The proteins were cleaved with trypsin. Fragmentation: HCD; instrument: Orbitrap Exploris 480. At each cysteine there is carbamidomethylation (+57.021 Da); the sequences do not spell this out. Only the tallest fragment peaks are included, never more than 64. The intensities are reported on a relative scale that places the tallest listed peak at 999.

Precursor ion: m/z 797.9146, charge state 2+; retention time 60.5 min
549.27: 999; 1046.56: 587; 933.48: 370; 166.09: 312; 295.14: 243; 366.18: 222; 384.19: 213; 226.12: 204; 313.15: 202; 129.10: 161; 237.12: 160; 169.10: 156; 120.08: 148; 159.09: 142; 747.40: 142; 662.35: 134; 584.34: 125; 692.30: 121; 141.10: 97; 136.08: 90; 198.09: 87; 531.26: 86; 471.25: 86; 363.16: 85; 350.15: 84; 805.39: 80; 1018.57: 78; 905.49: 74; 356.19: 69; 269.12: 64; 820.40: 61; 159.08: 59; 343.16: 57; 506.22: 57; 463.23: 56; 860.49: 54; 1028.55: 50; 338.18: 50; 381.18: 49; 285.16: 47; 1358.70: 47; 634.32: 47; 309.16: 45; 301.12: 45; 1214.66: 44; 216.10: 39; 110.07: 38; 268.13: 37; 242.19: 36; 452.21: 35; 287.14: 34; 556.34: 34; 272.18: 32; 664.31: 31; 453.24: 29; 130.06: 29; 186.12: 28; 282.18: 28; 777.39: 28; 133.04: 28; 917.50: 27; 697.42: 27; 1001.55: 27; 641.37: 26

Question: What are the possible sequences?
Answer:
  LKGGDIYWIPAGSAF | confident

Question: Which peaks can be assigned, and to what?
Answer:
m/z 166.09: y1
m/z 237.12: y2
m/z 381.18: y4
m/z 452.21: y5
m/z 549.27: y6
m/z 662.35: y7
m/z 242.19: b2
m/z 471.25: b5
m/z 584.34: b6
m/z 747.40: b7
m/z 933.48: b8
m/z 1046.56: b9
m/z 1214.66: b11
m/z 1358.70: b13
m/z 363.16: y4-H2O
m/z 531.26: y6-H2O
m/z 282.18: b3-NH3
m/z 453.24: b5-H2O
m/z 1028.55: b9-H2O
m/z 556.34: a6
m/z 905.49: a8
m/z 1018.57: a9
m/z 141.10: internal-PA-CO
m/z 159.08: internal-SA
m/z 169.10: internal-PA
m/z 186.12: internal-KG
m/z 198.09: internal-AGS-H2O
m/z 216.10: internal-AGS
m/z 226.12: internal-PAG
m/z 287.14: internal-AGSA
m/z 313.15: internal-PAGS
m/z 343.16: internal-GGDI
m/z 350.15: internal-YW
m/z 384.19: internal-PAGSA
m/z 463.23: internal-IYW
m/z 120.08: Imm-F
m/z 136.08: Imm-Y
m/z 159.09: Imm-W

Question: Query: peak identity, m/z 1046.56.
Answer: The peak at m/z 1046.56 is the ion b9, which here means the first 9 residues (LKGGDIYWI), charge 1+.

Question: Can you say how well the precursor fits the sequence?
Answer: Error -2.8 ppm vs. calculated m/z 797.9168.

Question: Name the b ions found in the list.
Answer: b2, b5, b6, b7, b8, b9, b11 and b13.

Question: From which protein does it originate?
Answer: BnaC04g15710D protein (BnaC04g15710D, A0A078FTS7, Brassica napus), residues 127 to 141 (not unique: other genes encoding it, 2).